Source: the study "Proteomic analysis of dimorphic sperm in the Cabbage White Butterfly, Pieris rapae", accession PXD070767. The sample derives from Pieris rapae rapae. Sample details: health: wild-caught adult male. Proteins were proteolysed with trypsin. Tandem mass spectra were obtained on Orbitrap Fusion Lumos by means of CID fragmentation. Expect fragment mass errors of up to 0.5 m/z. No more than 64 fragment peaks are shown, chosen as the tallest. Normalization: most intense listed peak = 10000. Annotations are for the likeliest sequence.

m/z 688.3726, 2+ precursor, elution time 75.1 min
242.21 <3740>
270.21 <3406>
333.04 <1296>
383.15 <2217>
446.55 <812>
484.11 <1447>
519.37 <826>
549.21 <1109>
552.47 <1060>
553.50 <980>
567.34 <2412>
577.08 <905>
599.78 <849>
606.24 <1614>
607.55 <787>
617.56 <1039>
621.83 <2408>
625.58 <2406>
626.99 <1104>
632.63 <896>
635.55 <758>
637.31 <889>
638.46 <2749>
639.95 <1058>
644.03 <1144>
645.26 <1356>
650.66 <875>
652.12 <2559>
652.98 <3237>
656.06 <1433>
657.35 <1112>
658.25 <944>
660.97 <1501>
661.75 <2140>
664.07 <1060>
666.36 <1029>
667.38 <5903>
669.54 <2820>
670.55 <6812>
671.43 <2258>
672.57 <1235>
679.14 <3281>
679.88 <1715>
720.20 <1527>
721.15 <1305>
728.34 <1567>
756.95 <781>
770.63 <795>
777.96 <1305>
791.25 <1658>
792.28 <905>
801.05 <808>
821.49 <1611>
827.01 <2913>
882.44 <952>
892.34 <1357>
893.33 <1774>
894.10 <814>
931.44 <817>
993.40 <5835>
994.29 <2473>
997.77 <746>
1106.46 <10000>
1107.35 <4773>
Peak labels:
242.21	a2
270.21	b2
333.04	y2
383.15	b3
484.11	b4
567.34	b5-H2O
606.24	y4
679.14	parent-H2O++
720.20	y5
791.25	y6
792.28	y6 M+1
892.34	y7
993.40	y8
994.29	y8 M+1
1106.46	y9
1107.35	y9 M+1
Leading candidate: [+57.0215]-IVITTANC[+57.0215]IWK (outside chance, 35%); alternatively [+57.0215]-LVITTANC[+57.0215]IWK (outside chance, 35%)
Measured neutral mass: 1374.731 Da